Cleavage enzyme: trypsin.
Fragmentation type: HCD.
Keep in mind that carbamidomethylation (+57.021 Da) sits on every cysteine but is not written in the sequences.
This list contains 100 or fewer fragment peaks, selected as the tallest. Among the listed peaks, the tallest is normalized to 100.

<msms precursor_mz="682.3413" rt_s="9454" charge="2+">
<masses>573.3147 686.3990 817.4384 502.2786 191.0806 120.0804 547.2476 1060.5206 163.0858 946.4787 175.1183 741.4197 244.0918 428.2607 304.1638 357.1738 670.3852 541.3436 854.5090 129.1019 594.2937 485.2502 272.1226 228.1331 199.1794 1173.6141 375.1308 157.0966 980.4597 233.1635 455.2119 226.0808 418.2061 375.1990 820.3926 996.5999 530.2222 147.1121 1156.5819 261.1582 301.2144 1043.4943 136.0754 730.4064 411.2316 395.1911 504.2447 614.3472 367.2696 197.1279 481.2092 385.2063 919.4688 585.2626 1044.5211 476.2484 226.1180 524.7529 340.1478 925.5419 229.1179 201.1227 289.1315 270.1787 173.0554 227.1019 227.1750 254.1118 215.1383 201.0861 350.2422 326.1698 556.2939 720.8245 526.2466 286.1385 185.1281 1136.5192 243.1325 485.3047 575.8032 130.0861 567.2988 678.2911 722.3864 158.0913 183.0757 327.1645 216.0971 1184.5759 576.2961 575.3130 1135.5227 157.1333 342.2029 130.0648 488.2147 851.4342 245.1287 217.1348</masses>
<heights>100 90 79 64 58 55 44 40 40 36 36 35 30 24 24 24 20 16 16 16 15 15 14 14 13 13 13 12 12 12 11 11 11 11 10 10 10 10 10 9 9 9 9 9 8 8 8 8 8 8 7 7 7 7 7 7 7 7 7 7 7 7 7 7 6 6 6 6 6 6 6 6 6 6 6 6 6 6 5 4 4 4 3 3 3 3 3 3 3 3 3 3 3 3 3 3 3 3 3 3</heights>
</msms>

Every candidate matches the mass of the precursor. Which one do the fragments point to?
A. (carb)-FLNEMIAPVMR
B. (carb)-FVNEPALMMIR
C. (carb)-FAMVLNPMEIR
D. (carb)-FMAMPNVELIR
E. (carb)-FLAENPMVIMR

Selected: A, (carb)-FLNEMIAPVMR. b and y ions that find a matching peak: 13 for A, 3 for B, 3 for C, 3 for D and 7 for E.

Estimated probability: 0.99
Peak identities: 175.1183 y1+; 502.2786 y4+; 573.3147 y5+; 686.3990 y6+; 817.4384 y7+; 946.4787 y8+; 1060.5206 y9+; 1173.6141 y10+; 191.0806 b1+; 304.1638 b2+; 418.2061 b3+; 547.2476 b4+; 678.2911 b5+; 158.0913 y1-NH3+; 289.1315 y2-NH3+; 485.2502 y4-NH3+; 556.2939 y5-NH3+; 1043.4943 y9-NH3+; 1156.5819 y10-NH3+; 530.2222 b4-NH3+; 163.0858 a1+; 157.1333 int(IA-CO); 185.1281 int(IA); 197.1279 int(PV); 216.0971 int(NE-CO); 217.1348 int(MI-CO); 226.0808 int(NE-H2O); 228.1331 int(LN); 244.0918 int(NE); 245.1287 int(MI); 357.1738 int(LNE); 375.1308 int(NEM); 488.2147 int(LNEM); 120.0804 immonium F